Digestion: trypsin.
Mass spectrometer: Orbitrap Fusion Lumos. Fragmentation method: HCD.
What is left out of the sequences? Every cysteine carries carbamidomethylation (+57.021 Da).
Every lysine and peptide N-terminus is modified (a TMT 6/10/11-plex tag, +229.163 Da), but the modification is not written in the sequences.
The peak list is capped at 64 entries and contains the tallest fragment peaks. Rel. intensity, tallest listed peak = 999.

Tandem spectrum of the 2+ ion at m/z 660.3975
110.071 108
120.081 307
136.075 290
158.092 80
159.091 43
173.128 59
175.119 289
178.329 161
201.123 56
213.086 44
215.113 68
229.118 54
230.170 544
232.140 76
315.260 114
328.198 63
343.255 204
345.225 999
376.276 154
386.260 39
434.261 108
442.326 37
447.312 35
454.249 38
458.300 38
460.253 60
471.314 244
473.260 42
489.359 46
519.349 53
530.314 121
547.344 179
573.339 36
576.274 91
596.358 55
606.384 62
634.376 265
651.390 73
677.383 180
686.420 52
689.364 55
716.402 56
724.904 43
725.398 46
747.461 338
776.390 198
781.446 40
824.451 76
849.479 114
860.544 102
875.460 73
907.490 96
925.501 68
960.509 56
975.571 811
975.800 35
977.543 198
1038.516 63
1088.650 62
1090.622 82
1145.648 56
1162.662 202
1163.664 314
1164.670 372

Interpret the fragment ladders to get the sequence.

Precursor neutral mass is 1318.780 Da (m/z 660.3975, charge state 2+).

The y ladder begins at 19.018 (water plus a proton) and is read from the C-terminus:
y1 175.119: +156.101 = R
y2 232.140: +57.021 = G
y3 345.225: +113.085 = L/I
y4 460.253: +115.028 = D
y5 573.339: +113.086 = L/I
y6 686.420: +113.081 = L/I
y7 849.479: +163.059 = Y
y8 977.543: +128.064 = Q
Difference between MH+ and the last y ion: 342.24 = L/I with the terminal +229.16

b ladder (N-terminus first), start = proton (1.007):
b1 343.255: +342.248 = L/I with the terminal +229.16
b2 471.314: +128.059 = Q
b3 634.376: +163.062 = Y
b4 747.461: +113.085 = L/I
b5 860.544: +113.083 = L/I
b6 975.571: +115.027 = D
b7 1088.650: +113.079 = L/I
Last b -> MH+ - H2O (whole peptide): 213.13 = a mass that would fit G + R, or N + V

The spectrum matches LQYLIDLGR, whose calculated mass is 1318.781 Da. Note that the steps do not separate L from I.

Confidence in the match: confident
Fragment assignments: 136.075 -> Y immonium; 158.092 -> y1-NH3; 175.119 -> y1; 201.123 -> internal ID-CO; 215.113 -> y2-NH3; 229.118 -> internal ID; 230.170 -> whole tag; 232.140 -> y2; 315.260 -> a1; 328.198 -> y3-NH3; 343.255 -> b1; 345.225 -> y3; 460.253 -> y4; 471.314 -> b2; 573.339 -> y5; 606.384 -> a3; 634.376 -> b3; 651.390 -> parent-H2O^2; 686.420 -> y6; 747.461 -> b4; 849.479 -> y7; 860.544 -> b5; 960.509 -> y8-NH3; 975.571 -> b6; 977.543 -> y8; 1088.650 -> b7